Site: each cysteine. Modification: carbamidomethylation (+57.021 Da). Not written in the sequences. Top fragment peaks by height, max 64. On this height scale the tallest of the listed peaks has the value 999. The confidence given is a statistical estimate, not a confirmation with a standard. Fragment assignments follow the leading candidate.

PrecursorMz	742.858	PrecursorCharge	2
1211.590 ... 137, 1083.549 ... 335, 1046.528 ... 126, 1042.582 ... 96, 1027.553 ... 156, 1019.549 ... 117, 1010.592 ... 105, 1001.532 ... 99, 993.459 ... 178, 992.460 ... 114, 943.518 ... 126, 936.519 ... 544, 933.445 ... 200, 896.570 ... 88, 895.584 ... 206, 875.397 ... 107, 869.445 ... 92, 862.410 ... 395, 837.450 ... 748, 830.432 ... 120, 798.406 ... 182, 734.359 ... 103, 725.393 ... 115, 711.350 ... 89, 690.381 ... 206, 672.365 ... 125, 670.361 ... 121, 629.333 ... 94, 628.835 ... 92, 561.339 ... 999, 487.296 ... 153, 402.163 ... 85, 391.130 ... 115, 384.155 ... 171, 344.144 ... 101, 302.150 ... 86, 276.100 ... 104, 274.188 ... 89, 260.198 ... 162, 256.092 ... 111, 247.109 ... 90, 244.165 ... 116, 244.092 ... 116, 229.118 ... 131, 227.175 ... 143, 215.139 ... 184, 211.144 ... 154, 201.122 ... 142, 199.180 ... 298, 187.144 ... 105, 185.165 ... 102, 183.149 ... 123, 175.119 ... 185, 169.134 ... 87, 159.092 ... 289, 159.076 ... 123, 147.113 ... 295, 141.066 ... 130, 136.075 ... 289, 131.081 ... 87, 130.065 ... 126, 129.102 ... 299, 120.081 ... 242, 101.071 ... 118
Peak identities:
  147.113 y1 +K
  260.198 y2 +L
  561.339 y5 +PGF
  690.381 y6 +E
  837.450 y7 +F
  936.519 y8 +V
  1083.549 y9 +M(+15.99)
  159.076 b2 +GT
  402.163 b5 +DGA
  129.102 y1-H2O
  672.365 y6-H2O
  1019.549 y9-CH4SO
  141.066 b2-H2O
  256.092 b3-H2O
  384.155 b5-H2O
  131.081 a2
  244.092 internal DGA
  247.109 internal M(+15.99)V
  276.100 internal GAM(+15.99)
  302.150 internal PGF
  391.130 internal DGAM(+15.99)
  120.081 imm F
Rank 1: GTDGAM(+15.99)VFEPGFLK (99%)
PTMs: oxidation on M6
Elemental formula: C67H101N15O21S
Calculated mass: 1483.7017 Da
Bond coverage: 8 of 13
Observed mass: 1483.701 Da
Another precursor seems to contribute: ILSTSQEVEVVVLEVDPSKR (3+, m/z 743.08): y1 175.119, b2 227.175, y4 487.296, y7 830.432, y8 943.518, y9 1042.582

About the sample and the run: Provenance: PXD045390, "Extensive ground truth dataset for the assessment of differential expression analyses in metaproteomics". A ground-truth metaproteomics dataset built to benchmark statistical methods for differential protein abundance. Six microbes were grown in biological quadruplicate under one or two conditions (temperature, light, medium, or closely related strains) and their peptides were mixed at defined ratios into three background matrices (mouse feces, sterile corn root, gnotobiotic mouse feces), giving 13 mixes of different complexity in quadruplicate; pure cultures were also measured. The enzyme used for digestion was trypsin. The fragmentation method was HCD, and the measurements were made on Orbitrap Exploris 480.